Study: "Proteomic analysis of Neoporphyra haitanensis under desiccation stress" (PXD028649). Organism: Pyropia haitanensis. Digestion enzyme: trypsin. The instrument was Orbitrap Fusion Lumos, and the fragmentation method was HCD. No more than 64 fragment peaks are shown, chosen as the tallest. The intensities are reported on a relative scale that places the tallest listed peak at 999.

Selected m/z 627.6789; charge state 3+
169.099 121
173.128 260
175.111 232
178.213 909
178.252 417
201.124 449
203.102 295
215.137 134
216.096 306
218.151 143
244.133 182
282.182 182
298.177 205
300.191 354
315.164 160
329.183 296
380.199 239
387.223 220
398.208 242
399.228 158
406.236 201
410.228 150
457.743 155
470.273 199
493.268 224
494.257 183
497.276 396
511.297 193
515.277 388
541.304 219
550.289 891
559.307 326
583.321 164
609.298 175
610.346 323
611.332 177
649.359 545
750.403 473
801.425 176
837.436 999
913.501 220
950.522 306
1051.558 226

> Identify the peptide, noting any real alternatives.
TTLTAAISATLSTVGSTSAK 99%

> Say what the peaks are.
175.111  a2
201.124  y2-NH3
203.102  b2
218.151  y2
244.133  int(TAA)
298.177  b3-H2O
387.223  int(TLTA)
399.228  b4-H2O
406.236  y4
470.273  b5-H2O
493.268  y5
541.304  b6-H2O
550.289  y6
559.307  b6
649.359  y7
750.403  y8
837.436  y9
913.501  b10-H2O
950.522  y10
1051.558  y11

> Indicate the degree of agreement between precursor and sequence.
The m/z should be 627.6774 in theory, so the error is +2.5 ppm.

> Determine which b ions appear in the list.
b2 and b6.

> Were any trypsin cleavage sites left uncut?
Count: 0.

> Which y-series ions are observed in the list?
y2, y4, y5, y6, y7, y8, y9, y10 and y11.